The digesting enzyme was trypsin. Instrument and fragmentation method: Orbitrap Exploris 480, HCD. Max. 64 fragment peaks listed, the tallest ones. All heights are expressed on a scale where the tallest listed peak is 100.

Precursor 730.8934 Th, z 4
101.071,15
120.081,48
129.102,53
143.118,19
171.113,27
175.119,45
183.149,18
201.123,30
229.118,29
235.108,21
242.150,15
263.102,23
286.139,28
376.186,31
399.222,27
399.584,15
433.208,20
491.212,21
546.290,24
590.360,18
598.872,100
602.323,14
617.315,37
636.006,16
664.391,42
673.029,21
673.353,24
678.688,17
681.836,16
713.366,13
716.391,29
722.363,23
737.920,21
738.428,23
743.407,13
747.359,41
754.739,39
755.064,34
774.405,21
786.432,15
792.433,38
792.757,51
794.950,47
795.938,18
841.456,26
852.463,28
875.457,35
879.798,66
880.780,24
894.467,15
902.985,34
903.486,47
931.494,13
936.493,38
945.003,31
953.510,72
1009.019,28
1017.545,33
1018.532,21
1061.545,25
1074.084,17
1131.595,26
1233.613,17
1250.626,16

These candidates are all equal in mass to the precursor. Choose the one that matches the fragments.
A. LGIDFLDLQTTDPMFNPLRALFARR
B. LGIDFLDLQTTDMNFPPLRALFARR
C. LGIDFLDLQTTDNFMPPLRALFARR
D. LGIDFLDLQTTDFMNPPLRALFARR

Select C (LGIDFLDLQTTDNFMPPLRALFARR). Count the b and y ions that match: 21 for A, 23 for B, 25 for C and 23 for D.

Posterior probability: 0.99
Ions assigned: y1 at 175.119; y10++ at 598.872; y10+++ at 399.584; y11++ at 664.391; y12++ at 737.920; y13++ at 794.950; y14++ at 852.463; y15++ at 902.985; y15+++ at 602.323; y16++ at 953.510; y16+++ at 636.006; y17++ at 1017.545; y17+++ at 678.688; y18++ at 1074.084; y18+++ at 716.391; y19++ at 1131.595; y19+++ at 754.739; y20+++ at 792.433; y21+++ at 841.456; y22+++ at 879.798; y24+++ at 936.493; b2 at 171.113; b4 at 399.222; b5 at 546.290; b7 at 774.405; y10-NH3++ at 590.360; y13-NH3++ at 786.432; y15-NH3++ at 894.467; y16-NH3++ at 945.003; y17-NH3++ at 1009.019; a2 at 143.118; int(ID-CO) at 201.123; int(ID) at 229.118; int(DF-CO) at 235.108; int(LQ) at 242.150; int(DF) at 263.102; int(GID) at 286.139; int(IDF) at 376.186; int(GIDF) at 433.208; int(DFLD) at 491.212; immonium Q at 101.071; immonium F at 120.081; y12++ 13C at 738.428; y15++ 13C at 903.486